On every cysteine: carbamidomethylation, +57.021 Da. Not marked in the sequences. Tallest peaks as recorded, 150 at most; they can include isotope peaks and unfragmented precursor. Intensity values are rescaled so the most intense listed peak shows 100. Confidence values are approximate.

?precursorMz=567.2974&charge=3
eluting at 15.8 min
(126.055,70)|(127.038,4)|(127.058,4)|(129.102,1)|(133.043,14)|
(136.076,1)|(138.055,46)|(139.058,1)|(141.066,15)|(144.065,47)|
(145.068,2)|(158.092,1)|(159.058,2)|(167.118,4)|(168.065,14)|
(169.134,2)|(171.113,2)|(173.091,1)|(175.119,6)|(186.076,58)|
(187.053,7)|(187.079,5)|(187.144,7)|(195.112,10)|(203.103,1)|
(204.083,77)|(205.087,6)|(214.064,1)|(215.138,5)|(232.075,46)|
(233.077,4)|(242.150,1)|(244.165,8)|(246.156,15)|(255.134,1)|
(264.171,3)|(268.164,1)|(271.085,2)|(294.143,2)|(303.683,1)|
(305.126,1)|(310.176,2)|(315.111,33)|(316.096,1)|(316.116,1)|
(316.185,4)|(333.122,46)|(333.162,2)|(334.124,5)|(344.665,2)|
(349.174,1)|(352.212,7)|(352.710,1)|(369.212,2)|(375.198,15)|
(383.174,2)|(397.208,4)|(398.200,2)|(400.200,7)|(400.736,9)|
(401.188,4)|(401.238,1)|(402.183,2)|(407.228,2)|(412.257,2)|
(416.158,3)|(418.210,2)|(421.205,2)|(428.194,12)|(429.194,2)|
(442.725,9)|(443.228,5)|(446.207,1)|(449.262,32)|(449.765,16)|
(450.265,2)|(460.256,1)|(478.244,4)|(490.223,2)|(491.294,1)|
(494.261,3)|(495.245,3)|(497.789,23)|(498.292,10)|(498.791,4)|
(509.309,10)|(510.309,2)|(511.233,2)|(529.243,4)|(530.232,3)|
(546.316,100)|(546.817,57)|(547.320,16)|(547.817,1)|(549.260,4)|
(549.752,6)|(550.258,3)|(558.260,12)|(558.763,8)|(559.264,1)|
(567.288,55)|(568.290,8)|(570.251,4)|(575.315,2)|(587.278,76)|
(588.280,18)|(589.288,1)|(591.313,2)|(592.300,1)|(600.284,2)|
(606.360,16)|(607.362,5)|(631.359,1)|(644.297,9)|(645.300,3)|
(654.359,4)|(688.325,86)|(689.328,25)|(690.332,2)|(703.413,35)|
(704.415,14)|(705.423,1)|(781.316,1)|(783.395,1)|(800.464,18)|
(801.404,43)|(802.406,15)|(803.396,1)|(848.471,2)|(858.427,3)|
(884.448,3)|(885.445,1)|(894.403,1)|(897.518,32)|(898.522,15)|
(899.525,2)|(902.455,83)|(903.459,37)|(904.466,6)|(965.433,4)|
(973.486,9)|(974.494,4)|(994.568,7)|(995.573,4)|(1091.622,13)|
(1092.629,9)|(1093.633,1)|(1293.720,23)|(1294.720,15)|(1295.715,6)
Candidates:
- TTPPPPPPPPAPK with O-linked sugar of composition HexNAc2 (+406.159 Da); the site is not settled (good)
Explained peaks: y11++ = 546.316, ox HexNAc-H2O = 186.076, y11++ 13C = 546.817, ox HexNAc fragment = 144.065, ox HexNAc fragment = 138.055, y7 = 703.413, y9++ = 449.262, y9 = 897.518, y10++ = 497.789, Y0 = 1293.720, y8 = 800.464, y6 = 606.360, y11++ 13C2 = 547.320, y9++ 13C = 449.765, Y0 13C = 1294.720, y9 13C = 898.522, ox HexNAc-2H2O = 168.065, y7 13C = 704.415, y11 = 1091.622, int. PP = 195.112, y5 = 509.309, y10++ 13C = 498.292, y11 13C = 1092.629, y8++ = 400.736, y2 = 244.165, y10 = 994.568, y7++ = 352.212, Y0 13C2 = 1295.715, ox HexNAc-H2O 13C = 187.079, y6 13C = 607.362, int. PP-CO = 167.118, b4 = 397.208, y10 13C = 995.573, y10++ 13C2 = 498.791, b5 = 494.261, y9++ 13C2 = 450.265, b6 = 591.313, ox HexNAc fragment 13C = 145.068, y9 13C2 = 899.525, a4 = 369.212, y4 = 412.257, y5 13C = 510.309, y11++ 13C3 = 547.817, int. PPPPA = 460.256, y7++ 13C = 352.710, y11 13C2 = 1093.633, y1-H2O = 129.102, ox HexNAc fragment 13C = 139.058, y7 13C2 = 705.423, y6++ = 303.683, b2 = 203.103, y8++ 13C = 401.238

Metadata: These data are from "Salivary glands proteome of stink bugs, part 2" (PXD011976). Sample origin: Nezara viridula. Salivary glands from four mature females dissected, crushed and sonicated in extraction buffer; reduced, alkylated, cleaned up with a 2D Clean-Up Kit, digested in solution with trypsin; LC-MS/MS on Q Exactive Plus, positive ion mode. Sample conditions: material: salivary glands; sex and stage: mature female; extract: soluble protein extract, trypsin digest. Proteolysis was carried out with trypsin. Spectra were acquired on Q Exactive Plus.